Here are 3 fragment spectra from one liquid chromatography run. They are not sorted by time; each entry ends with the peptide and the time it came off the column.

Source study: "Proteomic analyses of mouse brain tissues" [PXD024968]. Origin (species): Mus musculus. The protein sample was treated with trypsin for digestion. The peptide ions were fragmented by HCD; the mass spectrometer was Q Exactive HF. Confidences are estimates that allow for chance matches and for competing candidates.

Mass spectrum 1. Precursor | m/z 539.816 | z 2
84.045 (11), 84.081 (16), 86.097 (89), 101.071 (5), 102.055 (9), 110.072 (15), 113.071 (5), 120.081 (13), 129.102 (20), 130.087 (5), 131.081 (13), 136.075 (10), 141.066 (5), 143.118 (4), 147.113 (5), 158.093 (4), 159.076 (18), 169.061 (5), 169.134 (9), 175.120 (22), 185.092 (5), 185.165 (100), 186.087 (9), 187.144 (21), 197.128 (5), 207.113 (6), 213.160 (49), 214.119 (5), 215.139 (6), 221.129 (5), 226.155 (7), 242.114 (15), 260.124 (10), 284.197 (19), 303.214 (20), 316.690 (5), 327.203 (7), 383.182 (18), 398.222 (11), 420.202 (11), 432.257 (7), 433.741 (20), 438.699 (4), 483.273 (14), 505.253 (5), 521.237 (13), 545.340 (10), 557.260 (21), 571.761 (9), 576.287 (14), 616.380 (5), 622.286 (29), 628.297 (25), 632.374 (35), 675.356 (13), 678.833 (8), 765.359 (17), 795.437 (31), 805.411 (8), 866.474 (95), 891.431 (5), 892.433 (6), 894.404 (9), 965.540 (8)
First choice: IVAYSIEKR, probability 99%
Annotation:
185.165 → a2
866.474 → y7
86.097 → immonium L/I
213.160 → b2
632.374 → y5
795.437 → y6
175.120 → y1
433.741 → y7²⁺
303.214 → y2
284.197 → b3
84.081 → immonium K-NH3
483.273 → y8²⁺
398.222 → y6²⁺
84.045 → immonium E-H2O
136.075 → immonium Y
545.340 → y4
102.055 → immonium E
965.540 → y8
432.257 → y3
316.690 → y5²⁺
158.093 → y1-NH3
Likely interfering peptide: TGTITTFEHAHNMR (3+), giving b2 159.076, b3 260.124, y3 420.202, y4 557.260, y5 628.297, y6 765.359, y7 894.404
Elution time: 24.8 minutes

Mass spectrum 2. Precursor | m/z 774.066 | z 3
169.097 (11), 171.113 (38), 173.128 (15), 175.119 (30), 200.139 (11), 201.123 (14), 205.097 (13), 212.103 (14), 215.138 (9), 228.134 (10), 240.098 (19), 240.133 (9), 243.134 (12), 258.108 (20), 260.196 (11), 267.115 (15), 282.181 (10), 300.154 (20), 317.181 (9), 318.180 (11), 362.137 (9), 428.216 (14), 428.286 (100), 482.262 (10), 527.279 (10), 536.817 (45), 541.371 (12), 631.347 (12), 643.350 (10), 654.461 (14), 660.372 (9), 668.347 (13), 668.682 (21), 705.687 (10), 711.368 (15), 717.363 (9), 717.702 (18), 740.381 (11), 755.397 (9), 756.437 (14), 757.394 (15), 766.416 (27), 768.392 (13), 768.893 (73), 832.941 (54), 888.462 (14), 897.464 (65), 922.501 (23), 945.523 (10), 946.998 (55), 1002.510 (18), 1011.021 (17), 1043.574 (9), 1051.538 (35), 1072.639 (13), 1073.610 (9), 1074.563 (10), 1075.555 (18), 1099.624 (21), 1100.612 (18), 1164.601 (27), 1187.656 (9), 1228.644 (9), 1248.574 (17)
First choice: GLEQVEKGYEDWLLSEIRR, probability 99%
Annotation:
768.893 → y12²⁺
897.464 → y14²⁺
946.998 → y15²⁺
832.941 → y13²⁺
536.817 → y8²⁺
171.113 → b2
175.119 → y1
766.416 → b7-H2O
300.154 → b3
258.108 → EQ internal
240.098 → EQ-H2O internal
717.702 → y17³⁺+i
1002.510 → y16-NH3²⁺
1075.555 → y17²⁺
1011.021 → y16²⁺
1248.574 → b11
173.128 → LS-CO internal
201.123 → LS internal
888.462 → y14-H2O²⁺
756.437 → y6-NH3
428.216 → b4
1072.639 → y8
768.392 → parent-NH3³⁺
243.134 → LE internal
200.139 → QV-CO internal
740.381 → y11²⁺
643.350 → y5-NH3
228.134 → QV internal
527.279 → b5
717.363 → y17³⁺
1187.656 → y9
215.138 → LE-CO internal
660.372 → y5
Likely interfering peptide: FGLEGC[+57.0215]EVLIPALK (2+), giving b2 205.097, y2 260.196, b3 318.180, y4 428.286, y5 541.371, y10 1099.624
Elution time: 79.6 minutes

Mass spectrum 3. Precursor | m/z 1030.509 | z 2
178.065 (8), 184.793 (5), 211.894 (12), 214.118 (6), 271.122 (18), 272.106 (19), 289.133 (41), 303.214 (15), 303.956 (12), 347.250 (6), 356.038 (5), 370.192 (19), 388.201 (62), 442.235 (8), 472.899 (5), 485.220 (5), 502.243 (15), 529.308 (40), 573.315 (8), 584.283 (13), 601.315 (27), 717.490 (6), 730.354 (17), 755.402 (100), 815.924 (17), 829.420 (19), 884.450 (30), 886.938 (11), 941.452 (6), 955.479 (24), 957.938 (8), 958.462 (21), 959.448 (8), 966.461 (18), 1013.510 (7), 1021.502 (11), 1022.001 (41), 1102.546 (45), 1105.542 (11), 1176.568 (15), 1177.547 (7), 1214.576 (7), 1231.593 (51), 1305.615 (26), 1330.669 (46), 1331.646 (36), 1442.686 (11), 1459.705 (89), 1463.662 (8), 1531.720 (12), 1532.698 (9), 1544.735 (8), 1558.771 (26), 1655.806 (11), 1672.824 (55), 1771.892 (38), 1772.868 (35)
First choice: C[+57.0215]KVNVEVEFAEPEPERK, probability 99%
Annotation:
755.402 → y6
1459.705 → y12
388.201 → b3
1672.824 → y14
1231.593 → y10
1330.669 → y11
1102.546 → y9
289.133 → b2
1022.001 → parent-NH3²⁺
529.308 → y4
1771.892 → y15
884.450 → y7
601.315 → b5
1558.771 → y13
1305.615 → b11
955.479 → y8
958.462 → b8
829.420 → b7
370.192 → b3-H2O
272.106 → b2-NH3
271.122 → b2-H2O
730.354 → b6
1176.568 → b10
502.243 → b4
303.214 → y2
584.283 → b5-NH3
1531.720 → b13
1021.502 → parent-H2O²⁺
1105.542 → b9
1442.686 → y12-NH3
1655.806 → y14-NH3
573.315 → a5
1214.576 → y10-NH3
941.452 → b8-NH3
214.118 → VN internal
485.220 → b4-NH3
Elution time: 37.2 minutes